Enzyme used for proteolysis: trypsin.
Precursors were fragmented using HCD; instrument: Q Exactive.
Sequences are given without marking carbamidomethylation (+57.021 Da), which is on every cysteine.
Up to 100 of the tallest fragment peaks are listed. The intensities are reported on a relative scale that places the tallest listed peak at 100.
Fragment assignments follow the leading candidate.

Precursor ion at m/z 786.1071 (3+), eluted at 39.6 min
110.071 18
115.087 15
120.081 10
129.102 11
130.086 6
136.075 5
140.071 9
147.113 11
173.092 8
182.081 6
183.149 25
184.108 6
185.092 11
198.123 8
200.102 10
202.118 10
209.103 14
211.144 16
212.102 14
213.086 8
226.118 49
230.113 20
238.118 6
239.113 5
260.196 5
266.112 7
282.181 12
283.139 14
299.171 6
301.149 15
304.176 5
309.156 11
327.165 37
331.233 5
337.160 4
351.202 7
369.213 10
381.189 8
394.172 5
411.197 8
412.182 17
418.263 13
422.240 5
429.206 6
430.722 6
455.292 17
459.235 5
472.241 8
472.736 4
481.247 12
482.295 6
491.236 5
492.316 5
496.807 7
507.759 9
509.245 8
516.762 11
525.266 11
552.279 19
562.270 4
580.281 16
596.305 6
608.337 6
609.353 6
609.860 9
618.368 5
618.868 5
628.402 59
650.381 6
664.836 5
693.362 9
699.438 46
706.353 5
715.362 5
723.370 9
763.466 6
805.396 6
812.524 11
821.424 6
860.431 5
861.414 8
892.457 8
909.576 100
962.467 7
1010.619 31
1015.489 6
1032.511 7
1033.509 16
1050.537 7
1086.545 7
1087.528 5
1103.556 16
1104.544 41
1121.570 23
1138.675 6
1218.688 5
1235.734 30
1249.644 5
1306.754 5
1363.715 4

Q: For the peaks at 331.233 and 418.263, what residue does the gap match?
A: The gap amounts to 87.030; the matching residue is serine (S) at residue mass 87.032.

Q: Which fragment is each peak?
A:
ion	m/z
y(1)	147.113
y(2)	260.196
y(3)	331.233
y(4)	418.263
y(6)	628.402
y(7)	699.438
y(8)	812.524
y(9)	909.576
y(9)++	455.292
y(10)	1010.619
y(11)	1138.675
y(12)	1235.734
y(12)++	618.368
y(13)	1306.754
b(2)	230.113
b(3)	301.149
b(4)	429.206
b(10)	1050.537
b(11)	1121.570
y(1)-H2O	129.102
y(1)-NH3	130.086
y(10)-H2O++	496.807
y(12)-NH3	1218.688
y(12)-NH3++	609.860
b(2)-H2O	212.102
b(2)-NH3	213.086
b(3)-H2O	283.139
b(4)-H2O	411.197
b(4)-NH3	412.182
b(5)-NH3	525.266
b(6)-NH3	596.305
b(7)-H2O	723.370
b(8)-H2O	860.431
b(8)-NH3	861.414
b(8)-H2O++	430.722
b(9)-NH3	962.467
b(9)-H2O++	481.247
b(10)-H2O	1032.511
b(10)-NH3	1033.509
b(10)-H2O++	516.762
b(11)-H2O	1103.556
b(11)-NH3	1104.544
b(11)-H2O++	552.279
b(13)-H2O++	664.836
b(14)-H2O++	715.362
a(2)	202.118
int TA	173.092
int PI-CO	183.149
int PQ-CO	198.123
int AQ	200.102
int PI	211.144
int PQ	226.118
int HT	239.113
int PIA	282.181
int PQT-H2O	309.156
int PQT	327.165
int AQH	337.160
int APIS	369.213
int HTAA	381.189
int PISAL	482.295
int PIAPI	492.316
int PQTPIA	608.337
Imm-H	110.071
y(12)++ M+1	618.868

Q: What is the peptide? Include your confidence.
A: QTAQIAQHTAAPQTPIAPISALK
Confidence: secure

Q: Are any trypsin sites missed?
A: No.

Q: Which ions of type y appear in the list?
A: y1, y2, y3, y4, y6, y7, y8, y9, y10, y11, y12 and y13.

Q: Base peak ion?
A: Ion y(9) is the peak at m/z 909.576: the last 9 residues (PIAPISALK), charge 1+.